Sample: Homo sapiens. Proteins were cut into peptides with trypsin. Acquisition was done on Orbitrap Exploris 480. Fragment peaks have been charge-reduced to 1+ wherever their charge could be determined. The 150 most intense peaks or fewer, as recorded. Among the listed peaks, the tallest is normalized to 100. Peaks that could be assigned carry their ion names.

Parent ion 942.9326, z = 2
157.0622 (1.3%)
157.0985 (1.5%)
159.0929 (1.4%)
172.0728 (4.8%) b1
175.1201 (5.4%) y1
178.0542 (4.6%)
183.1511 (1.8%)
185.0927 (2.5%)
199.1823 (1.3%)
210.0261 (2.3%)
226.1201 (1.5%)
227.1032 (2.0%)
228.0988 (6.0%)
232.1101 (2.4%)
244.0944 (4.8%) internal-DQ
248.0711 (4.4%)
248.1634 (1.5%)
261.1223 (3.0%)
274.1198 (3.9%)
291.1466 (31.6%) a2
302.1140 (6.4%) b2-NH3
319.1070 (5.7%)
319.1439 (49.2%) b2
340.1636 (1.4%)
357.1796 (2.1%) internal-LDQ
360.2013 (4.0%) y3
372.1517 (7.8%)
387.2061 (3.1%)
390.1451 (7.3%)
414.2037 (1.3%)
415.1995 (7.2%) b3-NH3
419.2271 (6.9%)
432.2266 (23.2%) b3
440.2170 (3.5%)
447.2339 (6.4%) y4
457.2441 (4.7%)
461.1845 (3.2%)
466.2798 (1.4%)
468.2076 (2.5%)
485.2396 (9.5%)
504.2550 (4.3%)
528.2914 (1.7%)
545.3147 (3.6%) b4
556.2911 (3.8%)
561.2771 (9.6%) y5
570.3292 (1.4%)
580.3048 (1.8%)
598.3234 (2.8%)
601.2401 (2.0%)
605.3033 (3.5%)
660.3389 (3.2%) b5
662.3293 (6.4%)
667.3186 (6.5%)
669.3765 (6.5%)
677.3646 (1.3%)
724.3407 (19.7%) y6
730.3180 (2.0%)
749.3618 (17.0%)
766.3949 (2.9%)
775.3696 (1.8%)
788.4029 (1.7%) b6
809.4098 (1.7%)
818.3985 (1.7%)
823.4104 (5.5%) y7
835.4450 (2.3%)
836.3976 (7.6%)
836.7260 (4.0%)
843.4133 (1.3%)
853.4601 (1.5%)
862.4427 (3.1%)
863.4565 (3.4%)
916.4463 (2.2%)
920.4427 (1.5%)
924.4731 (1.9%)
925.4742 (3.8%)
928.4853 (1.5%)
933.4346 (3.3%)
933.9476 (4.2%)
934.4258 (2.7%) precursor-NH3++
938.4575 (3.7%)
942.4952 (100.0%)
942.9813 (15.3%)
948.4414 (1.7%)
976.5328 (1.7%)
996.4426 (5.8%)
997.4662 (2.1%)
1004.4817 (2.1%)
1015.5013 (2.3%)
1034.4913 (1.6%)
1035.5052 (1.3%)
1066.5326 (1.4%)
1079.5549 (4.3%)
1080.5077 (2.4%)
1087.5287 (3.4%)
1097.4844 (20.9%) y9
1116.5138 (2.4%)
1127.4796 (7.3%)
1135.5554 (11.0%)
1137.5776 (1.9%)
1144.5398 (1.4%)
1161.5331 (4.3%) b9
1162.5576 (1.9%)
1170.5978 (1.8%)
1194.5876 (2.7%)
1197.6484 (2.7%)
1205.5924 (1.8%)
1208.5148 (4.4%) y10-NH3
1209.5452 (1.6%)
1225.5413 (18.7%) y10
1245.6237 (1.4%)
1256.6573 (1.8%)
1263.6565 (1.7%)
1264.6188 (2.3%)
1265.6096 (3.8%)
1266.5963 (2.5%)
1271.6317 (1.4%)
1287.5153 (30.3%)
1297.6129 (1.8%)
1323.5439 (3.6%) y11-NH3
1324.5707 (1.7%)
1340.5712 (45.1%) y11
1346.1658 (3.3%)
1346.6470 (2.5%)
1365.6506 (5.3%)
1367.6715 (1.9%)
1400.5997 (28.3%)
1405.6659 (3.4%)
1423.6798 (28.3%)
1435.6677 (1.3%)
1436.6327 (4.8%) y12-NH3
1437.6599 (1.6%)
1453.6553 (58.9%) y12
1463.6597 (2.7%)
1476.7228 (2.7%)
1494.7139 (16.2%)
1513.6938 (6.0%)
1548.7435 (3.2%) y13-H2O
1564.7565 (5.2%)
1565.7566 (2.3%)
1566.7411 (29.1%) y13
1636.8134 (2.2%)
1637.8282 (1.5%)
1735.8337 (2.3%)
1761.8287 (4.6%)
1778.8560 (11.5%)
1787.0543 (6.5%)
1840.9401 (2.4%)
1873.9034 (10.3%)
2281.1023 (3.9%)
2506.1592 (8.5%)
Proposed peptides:
1. [Carbamidomethyl]-NFILDQC[Carbamidomethyl]NVYNSGQR, probability 85%
Formula: C79H121N25O27S
Monoisotopic mass: 1883.8584 Da
Precursor error: -4.1 ppm
Matched intensity: 39%
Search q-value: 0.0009
Species: Homo sapiens
Stretches of unproven order: C7-N8, G13-Q14